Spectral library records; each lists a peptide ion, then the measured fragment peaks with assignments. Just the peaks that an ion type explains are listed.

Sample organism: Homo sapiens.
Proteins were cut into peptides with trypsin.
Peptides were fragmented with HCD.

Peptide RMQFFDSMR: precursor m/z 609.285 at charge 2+
m/z 112.087: 66 = Imm-R-NH3, m/z 120.081: 103 = Imm-F
m/z 157.109: 76 = y1-H2O, m/z 158.093: 118 = y1-NH3
m/z 175.120: 411 = y1, m/z 271.123: 66 = b2-NH3
m/z 289.132: 76 = y2-NH3, m/z 306.160: 34 = y2
m/z 393.193: 1000 = y3, m/z 416.209: 66 = b3
m/z 563.276: 77 = b4, m/z 600.273: 36 = precursor-H2O²⁺
m/z 600.771: 732 = precursor-NH3²⁺, m/z 710.346: 73 = b5
m/z 802.350: 70 = y6, m/z 825.372: 861 = b6
m/z 895.385: 39 = b7-NH3, m/z 912.403: 175 = b7
m/z 930.415: 96 = y7, m/z 1015.450: 107 = a8
m/z 1043.443: 122 = b8, m/z 1061.453: 151 = y8
Assignment confidence: high, 99%

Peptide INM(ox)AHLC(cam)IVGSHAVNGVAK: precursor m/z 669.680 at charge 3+
m/z 200.139: 106 = a2, m/z 218.150: 355 = y2
m/z 228.134: 240 = b2, m/z 375.167: 103 = b3
m/z 398.226: 367 = y8²⁺, m/z 470.255: 198 = y10²⁺
m/z 583.264: 212 = b5, m/z 587.354: 252 = y6
m/z 593.971: 233 = y17³⁺, m/z 631.984: 478 = y18³⁺
m/z 632.320: 711 = y18³⁺ iso1, m/z 648.346: 1000 = precursor-CH4SO³⁺
m/z 656.344: 180 = y13²⁺, m/z 658.391: 626 = y7
m/z 663.675: 274 = precursor-H2O³⁺, m/z 666.320: 83 = b12-H2O²⁺
m/z 675.323: 90 = b12²⁺, m/z 696.341: 178 = b6
m/z 710.846: 226 = b13²⁺, m/z 712.884: 263 = y14²⁺
m/z 781.416: 460 = y15²⁺, m/z 795.442: 270 = y8
m/z 816.930: 345 = y16²⁺, m/z 845.909: 448 = b16²⁺
m/z 856.380: 376 = b7, m/z 858.454: 102 = y17-CH4SO²⁺
m/z 865.447: 356 = y9-NH3, m/z 881.447: 98 = y17-H2O²⁺
m/z 890.451: 216 = y17²⁺, m/z 895.446: 239 = b17²⁺
m/z 939.504: 666 = y10, m/z 947.474: 83 = y18²⁺
m/z 947.973: 175 = y18²⁺ iso1, m/z 969.463: 251 = b8
m/z 1038.559: 243 = y11, m/z 1068.530: 94 = b9
m/z 1311.680: 148 = y13
Assignment confidence: high, 99%

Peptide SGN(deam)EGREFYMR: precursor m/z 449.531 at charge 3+
m/z 102.054: 49 = Imm-E, m/z 112.086: 32 = Imm-R-NH3
m/z 117.066: 231 = a2, m/z 120.081: 110 = Imm-F
m/z 127.049: 27 = b2-H2O, m/z 145.061: 179 = b2
m/z 158.091: 29 = y1-NH3, m/z 175.119: 115 = y1
m/z 217.081: 27 = internal-N(deam)E-CO, m/z 245.076: 31 = internal-N(deam)E
m/z 306.160: 31 = y2, m/z 469.220: 44 = y3
m/z 470.723: 21 = y7-H2O²⁺, m/z 479.731: 272 = y7²⁺
m/z 535.249: 49 = y8-H2O²⁺, m/z 535.744: 29 = y8-NH3²⁺
m/z 544.253: 516 = y8²⁺, m/z 592.764: 16 = y9-H2O²⁺
m/z 593.255: 70 = y9-NH3²⁺, m/z 601.766: 636 = y9²⁺
m/z 616.290: 56 = y4, m/z 621.271: 31 = y10-H2O²⁺
m/z 621.768: 45 = y10-NH3²⁺, m/z 630.277: 1000 = y10²⁺
m/z 745.332: 47 = y5, m/z 941.430: 57 = y7-NH3
Assignment confidence: high, 99%